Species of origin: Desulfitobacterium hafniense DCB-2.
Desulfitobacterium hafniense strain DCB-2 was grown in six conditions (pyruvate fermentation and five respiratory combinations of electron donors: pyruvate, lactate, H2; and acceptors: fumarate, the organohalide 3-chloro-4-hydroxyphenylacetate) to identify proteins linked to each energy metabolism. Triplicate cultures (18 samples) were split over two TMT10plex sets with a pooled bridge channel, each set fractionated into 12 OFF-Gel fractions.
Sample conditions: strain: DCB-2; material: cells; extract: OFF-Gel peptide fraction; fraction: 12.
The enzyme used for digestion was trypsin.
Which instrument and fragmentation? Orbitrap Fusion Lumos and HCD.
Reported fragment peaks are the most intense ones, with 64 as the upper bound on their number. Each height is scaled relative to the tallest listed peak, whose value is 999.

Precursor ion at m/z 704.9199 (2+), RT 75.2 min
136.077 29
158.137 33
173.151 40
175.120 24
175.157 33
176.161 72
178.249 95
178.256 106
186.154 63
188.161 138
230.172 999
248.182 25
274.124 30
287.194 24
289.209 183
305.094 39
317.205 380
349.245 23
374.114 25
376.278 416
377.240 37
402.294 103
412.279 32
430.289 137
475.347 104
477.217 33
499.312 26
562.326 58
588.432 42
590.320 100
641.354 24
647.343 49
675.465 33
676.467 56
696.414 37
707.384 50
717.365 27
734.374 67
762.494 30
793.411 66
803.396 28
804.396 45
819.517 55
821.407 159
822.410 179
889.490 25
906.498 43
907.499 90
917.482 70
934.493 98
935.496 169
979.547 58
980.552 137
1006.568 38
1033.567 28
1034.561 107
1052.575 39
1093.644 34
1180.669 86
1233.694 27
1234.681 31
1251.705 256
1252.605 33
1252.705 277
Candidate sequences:
  [TMT6plex]-SIC[Carbamidomethyl]GSSLVK[TMT6plex] (0.99)
Chemical formula: C55[13C]8H111N13[15N]2O18S
Calculated monoisotopic mass: 1407.8161 Da
Precursor mass error: +6.5 ppm
Share of listed intensity explained: 55%
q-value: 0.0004
Species: Desulfitobacterium hafniense
Observed mass: 1407.825 Da
Order not fixed by the main ion series: none
What each peak is: 230.172 = cleaved tag | 376.278 = y1 | 317.205 = b1 | 289.209 = a1 | 821.407 = b6 | 430.289 = b2 | 475.347 = y2 | 402.294 = a2 | 590.320 = b3 | 934.493 = b7 | 734.374 = b5 | 793.411 = a6 | 562.326 = a3 | 979.547 = y7 | 819.517 = y6 | 647.343 = b4 | 906.498 = a7 | 588.432 = y3 | 305.094 = internal-C[Carbamidomethyl]GS | 675.465 = y4 | 412.279 = b2-H2O | 762.494 = y5 | 1033.567 = b8 | 803.396 = b6-H2O